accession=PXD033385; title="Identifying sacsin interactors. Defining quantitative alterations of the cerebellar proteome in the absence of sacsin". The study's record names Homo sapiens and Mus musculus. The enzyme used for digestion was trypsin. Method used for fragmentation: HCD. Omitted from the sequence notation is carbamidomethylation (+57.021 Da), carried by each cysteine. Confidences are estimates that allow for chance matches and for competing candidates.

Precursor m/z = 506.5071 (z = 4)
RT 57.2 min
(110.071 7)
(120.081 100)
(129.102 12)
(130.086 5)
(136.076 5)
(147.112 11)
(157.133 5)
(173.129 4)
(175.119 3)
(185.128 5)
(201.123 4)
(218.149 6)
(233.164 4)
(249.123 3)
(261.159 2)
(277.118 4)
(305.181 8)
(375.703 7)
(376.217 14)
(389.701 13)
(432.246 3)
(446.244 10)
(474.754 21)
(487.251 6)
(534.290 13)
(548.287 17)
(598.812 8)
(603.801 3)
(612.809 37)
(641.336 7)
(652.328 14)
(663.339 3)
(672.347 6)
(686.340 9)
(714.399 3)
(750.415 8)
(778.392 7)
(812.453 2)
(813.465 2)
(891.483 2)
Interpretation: GRQLADHLGFEFFEASAK
Certainty: almost certain
Modifications: none; Cleavages seen: 11 of 17; Stretches of unproven order: G1-D6, F13-E14
Fragment ions: 110.071 imm H | 120.081 imm F | 129.102 y1-H2O | 130.086 y1-NH3 | 147.112 y1 | 157.133 internal-LA-CO | 185.128 internal-LA | 201.123 y2-NH3 | 218.149 y2 | 249.123 internal-FE-CO | 277.118 internal-FE | 305.181 y3 | 376.217 y4 | 389.701 b7++ | 446.244 b8++ | 474.754 b9++ | 487.251 y5-H2O | 548.287 b10++ | 603.801 b11-H2O++ | 612.809 b11++ | 641.336 b6 | 652.328 y6 | 686.340 b12++ | 778.392 b7 | 891.483 b8